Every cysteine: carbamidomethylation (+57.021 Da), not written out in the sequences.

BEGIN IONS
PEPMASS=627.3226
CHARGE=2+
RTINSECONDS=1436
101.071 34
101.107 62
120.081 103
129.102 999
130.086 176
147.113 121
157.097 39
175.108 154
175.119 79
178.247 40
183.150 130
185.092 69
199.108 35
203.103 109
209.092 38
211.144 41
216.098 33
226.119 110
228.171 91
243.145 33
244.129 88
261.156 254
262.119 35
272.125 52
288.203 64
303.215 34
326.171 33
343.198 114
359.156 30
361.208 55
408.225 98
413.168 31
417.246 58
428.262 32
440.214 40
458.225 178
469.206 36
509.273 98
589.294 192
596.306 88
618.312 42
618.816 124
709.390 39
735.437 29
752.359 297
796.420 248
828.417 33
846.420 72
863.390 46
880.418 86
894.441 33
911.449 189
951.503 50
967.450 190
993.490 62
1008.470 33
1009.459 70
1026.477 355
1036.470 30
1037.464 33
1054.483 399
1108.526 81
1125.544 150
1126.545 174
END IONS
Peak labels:
- a1, 101.107
- y1-H2O, 129.102
- y1-NH3, 130.086
- y1, 147.113
- b2-H2O, 226.119
- b2, 244.129
- y2, 303.215
- b3-NH3, 326.171
- b3, 343.198
- b4-H2O, 440.214
- b4, 458.225
- p-H2O^2, 618.312
- y6, 796.420
- y7, 911.449
- y8-NH3, 993.490
- y9, 1125.544
- y9 M+1, 1126.545
Call: KDVDCAYVRK [good, 90%]
Error: +5.8 ppm; Explained intensity: 40%; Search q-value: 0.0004; Measured neutral mass: 1252.631 Da

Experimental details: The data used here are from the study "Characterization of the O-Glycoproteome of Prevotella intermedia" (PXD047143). Sampled organism(s): Prevotella intermedia ATCC 25611 = DSM 20706. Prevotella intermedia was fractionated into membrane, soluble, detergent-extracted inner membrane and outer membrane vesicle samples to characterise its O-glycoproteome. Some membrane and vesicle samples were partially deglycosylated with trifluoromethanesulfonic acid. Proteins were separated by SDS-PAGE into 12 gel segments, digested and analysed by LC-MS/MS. Sample conditions: strain: ATCC 25611. Peptides were produced with trypsin as the protease. These spectra were measured on Orbitrap Fusion Lumos.